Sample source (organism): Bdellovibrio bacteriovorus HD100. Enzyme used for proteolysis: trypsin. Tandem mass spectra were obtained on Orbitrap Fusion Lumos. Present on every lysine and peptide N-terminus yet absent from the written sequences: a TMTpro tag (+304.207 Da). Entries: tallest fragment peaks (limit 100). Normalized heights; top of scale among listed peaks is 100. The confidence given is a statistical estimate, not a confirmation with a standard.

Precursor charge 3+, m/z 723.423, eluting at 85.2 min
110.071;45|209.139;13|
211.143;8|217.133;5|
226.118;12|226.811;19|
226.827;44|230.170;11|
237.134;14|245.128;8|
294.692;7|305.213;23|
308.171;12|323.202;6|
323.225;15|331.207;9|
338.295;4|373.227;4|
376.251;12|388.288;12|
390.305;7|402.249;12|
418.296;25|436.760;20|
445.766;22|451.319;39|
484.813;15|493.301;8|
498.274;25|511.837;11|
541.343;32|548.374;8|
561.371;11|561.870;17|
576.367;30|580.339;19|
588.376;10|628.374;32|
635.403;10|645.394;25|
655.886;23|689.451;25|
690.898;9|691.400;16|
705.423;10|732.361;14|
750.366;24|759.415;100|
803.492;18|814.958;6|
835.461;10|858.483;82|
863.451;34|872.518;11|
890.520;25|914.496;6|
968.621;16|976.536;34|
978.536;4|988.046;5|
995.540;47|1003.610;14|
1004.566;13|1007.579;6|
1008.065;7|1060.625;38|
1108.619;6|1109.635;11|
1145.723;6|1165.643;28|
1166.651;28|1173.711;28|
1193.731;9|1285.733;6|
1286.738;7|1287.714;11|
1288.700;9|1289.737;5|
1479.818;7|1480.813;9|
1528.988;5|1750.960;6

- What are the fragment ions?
  759.415: y7, 858.483: y8, 995.540: y9, 110.071: immonium H, 1060.625: b8, 541.343: y5, 628.374: y6, 576.367: b3, 1173.711: b9, 1166.651: y11 isotope, 1165.643: y11, 689.451: b4, 418.296: b1, 498.274: y9(2+), 890.520: b6, 655.886: b10(2+), 305.213: whole tag, 803.492: b5, 1003.610: b7, 237.134: internal HV, 209.139: internal HV-CO, 308.171: internal GLH, 872.518: b6-H2O, 705.423: b11(2+), 331.207: y3, 548.374: a3, 211.143: internal PI, 390.305: a1, 1145.723: a9, 1750.960: y17, 1108.619: y10

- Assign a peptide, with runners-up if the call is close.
  IGTLNSLGLHVMSPIVGR
Match probability: 0.99

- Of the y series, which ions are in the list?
  y3, y5, y6, y7, y8, y9, y10, y11 and y17.